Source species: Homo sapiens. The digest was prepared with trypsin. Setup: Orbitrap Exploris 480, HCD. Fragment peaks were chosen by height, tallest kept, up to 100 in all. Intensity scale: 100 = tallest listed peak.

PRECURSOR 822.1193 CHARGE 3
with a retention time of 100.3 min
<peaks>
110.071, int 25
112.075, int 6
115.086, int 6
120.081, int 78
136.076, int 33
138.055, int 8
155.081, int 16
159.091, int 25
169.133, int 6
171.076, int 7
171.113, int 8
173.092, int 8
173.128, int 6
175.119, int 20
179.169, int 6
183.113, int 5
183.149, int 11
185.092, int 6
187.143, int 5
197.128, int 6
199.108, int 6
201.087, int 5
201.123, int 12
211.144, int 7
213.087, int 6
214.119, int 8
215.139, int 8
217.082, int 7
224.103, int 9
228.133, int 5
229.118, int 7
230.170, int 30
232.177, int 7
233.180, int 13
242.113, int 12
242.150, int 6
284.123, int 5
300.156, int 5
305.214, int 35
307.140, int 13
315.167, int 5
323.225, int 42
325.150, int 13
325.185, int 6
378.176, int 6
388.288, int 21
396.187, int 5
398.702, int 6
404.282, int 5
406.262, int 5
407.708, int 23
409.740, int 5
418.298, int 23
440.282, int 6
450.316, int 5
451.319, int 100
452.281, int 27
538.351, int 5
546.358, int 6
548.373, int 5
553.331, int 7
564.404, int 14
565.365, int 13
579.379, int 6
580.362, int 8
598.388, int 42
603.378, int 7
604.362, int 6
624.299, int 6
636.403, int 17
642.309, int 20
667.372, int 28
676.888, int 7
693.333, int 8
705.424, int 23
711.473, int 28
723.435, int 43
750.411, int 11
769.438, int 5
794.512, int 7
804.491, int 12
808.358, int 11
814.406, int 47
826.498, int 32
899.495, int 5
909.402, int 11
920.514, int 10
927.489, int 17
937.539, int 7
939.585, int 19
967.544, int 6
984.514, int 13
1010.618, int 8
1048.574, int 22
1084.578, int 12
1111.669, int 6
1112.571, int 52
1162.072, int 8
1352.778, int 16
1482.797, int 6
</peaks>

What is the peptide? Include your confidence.
(tmtpro)-FTNM(ox)LGQPGSTALDLFK(tmtpro) (99%)

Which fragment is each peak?
ion	m/z
y1	451.319
immonium F	120.081
b7	1112.571
b4	814.406
y2	598.388
whole tag	305.214
y4	826.498
b3	667.372
y3	711.473
b1	452.281
b7-CH4SO	1048.574
y5	939.585
b5	927.489
y10	1352.778
b6	984.514
internal PGS	242.113
a7	1084.578
b4-CH4SO	750.411
b6-CH4SO	920.514
internal PGS-H2O	224.103
y6	1010.618
b2	553.331
y10^2+	676.888
y7	1111.669
y12^2+	769.438
internal ALD	300.156
y14^2+	899.495
Probable co-eluting peptide: (tmtpro)-IYTSPTWSAFVTDSSWSAR, charge 3, m/z 822.75; its peaks: y1 175.119, y6 693.333, y7 808.358, y8 909.402, b6 967.544